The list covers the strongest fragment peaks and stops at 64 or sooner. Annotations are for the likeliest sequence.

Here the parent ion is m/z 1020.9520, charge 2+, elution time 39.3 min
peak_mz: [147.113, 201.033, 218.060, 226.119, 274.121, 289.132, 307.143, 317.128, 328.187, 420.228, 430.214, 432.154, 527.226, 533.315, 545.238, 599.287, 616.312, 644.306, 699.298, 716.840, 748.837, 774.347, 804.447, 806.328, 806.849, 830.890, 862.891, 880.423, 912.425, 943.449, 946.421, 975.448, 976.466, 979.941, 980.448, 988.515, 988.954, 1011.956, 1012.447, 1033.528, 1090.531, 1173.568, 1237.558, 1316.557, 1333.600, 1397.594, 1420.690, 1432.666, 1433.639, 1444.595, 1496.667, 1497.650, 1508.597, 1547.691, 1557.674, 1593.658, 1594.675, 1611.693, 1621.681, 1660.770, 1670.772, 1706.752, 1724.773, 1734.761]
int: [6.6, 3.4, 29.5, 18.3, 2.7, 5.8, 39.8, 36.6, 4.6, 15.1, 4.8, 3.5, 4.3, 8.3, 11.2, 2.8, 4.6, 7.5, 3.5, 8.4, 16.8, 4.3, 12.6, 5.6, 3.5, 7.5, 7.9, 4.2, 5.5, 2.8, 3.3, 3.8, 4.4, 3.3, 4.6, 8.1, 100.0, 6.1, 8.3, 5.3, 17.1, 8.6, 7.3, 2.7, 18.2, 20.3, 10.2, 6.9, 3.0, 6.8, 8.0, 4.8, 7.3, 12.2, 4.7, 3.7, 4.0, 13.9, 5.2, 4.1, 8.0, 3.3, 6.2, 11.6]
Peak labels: 147.113: y1, 307.143: y2, 420.228: y3, 533.315: y4, 804.447: y6, 1090.531: y10, 1237.558: y11, 1397.594: y12, 699.298: y12++, 1496.667: y13, 748.837: y13++, 1611.693: y14, 1724.773: y15, 862.891: y15++, 912.425: y16++, 218.060: b2, 317.128: b3, 430.214: b4, 545.238: b5, 644.306: b6, 1508.597: b14, 1621.681: b15, 1734.761: b16, 1173.568: y11-CH4SO, 1333.600: y12-CH4SO, 1432.666: y13-CH4SO, 716.840: y13-CH4SO++, 1547.691: y14-CH4SO, 1594.675: y14-NH3, 1660.770: y15-CH4SO, 1706.752: y15-H2O, 830.890: y15-CH4SO++, 880.423: y16-CH4SO++, 527.226: b5-H2O, 1444.595: b14-CH4SO, 1557.674: b15-CH4SO, 1670.772: b16-CH4SO, 289.132: a3, 616.312: a6, 988.954: parent-CH4SO++, 1011.956: parent-H2O++, 1012.447: parent-NH3++, 274.121: internal-LC[Carbamidomethyl], 328.187: internal-VLD
Proposed sequence: GC[Carbamidomethyl]VLDVC[Carbamidomethyl]M[Oxidation]GGGDRDILC[Carbamidomethyl]K [0.99]
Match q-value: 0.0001
Protein's organism: Homo sapiens
Neutral mass: 2039.889 Da

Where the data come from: Peptides were generated by digestion with trypsin.